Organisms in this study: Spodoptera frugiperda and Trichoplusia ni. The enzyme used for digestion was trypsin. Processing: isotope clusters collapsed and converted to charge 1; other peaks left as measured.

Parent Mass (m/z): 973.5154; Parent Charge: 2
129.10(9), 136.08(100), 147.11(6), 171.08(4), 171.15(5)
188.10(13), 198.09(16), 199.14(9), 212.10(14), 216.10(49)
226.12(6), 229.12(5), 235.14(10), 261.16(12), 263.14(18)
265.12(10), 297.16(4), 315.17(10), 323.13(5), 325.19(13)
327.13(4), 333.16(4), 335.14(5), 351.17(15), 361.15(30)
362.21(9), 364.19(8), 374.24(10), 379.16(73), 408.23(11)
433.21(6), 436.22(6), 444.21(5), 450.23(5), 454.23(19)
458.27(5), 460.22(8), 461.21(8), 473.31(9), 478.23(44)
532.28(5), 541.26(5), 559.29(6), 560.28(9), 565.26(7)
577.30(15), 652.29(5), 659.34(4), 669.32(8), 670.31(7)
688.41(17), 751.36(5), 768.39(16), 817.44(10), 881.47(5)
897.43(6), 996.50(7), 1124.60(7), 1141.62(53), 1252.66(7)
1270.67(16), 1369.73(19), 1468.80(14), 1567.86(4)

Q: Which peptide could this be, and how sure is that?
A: NTYVVVEPNIESQVLNK
Reliability: 99%

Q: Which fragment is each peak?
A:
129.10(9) y1-H2O+, 136.08(100) imm(Y), 147.11(6) y1+, 171.08(4) unassigned, 171.15(5) internal-VV-CO
188.10(13) a2+, 198.09(16) b2-H2O+, 199.14(9) internal-VV, 212.10(14) internal-PN, 216.10(49) b2+
226.12(6) unassigned, 229.12(5) internal-VE, 235.14(10) internal-YV-CO, 261.16(12) y2+, 263.14(18) internal-YV
265.12(10) internal-TY, 297.16(4) internal-SQV-H2O, 315.17(10) internal-SQV, 323.13(5) unassigned, 325.19(13) internal-PNI
327.13(4) unassigned, 333.16(4) unassigned, 335.14(5) unassigned, 351.17(15) a3+, 361.15(30) b3-H2O+
362.21(9) internal-YVV, 364.19(8) internal-TYV, 374.24(10) y3+, 379.16(73) b3+, 408.23(11) unassigned
433.21(6) unassigned, 436.22(6) unassigned, 444.21(5) internal-NIES, 450.23(5) a4+, 454.23(19) internal-EPNI
458.27(5) unassigned, 460.22(8) b4-H2O+, 461.21(8) b4-NH3+, 473.31(9) y4+, 478.23(44) b4+
532.28(5) unassigned, 541.26(5) internal-PNIES, 559.29(6) b5-H2O+, 560.28(9) b5-NH3+, 565.26(7) unassigned
577.30(15) b5+, 652.29(5) unassigned, 659.34(4) b6-NH3+, 669.32(8) internal-PNIESQ, 670.31(7) unassigned
688.41(17) y6+, 751.36(5) unassigned, 768.39(16) unassigned, 817.44(10) y7+, 881.47(5) unassigned
897.43(6) unassigned, 996.50(7) unassigned, 1124.60(7) y10-NH3+, 1141.62(53) y10+, 1252.66(7) y11-H2O+
1270.67(16) y11+, 1369.73(19) y12+, 1468.80(14) y13+, 1567.86(4) y14+

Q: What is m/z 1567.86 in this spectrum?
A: The ion y14+ accounts for m/z 1567.86: the last 14 residues (VVVEPNIESQVLNK), charge 1+.

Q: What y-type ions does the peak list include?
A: y1, y2, y3, y4, y6, y7, y10, y11, y12, y13 and y14.

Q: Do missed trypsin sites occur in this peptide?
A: No missed cleavages.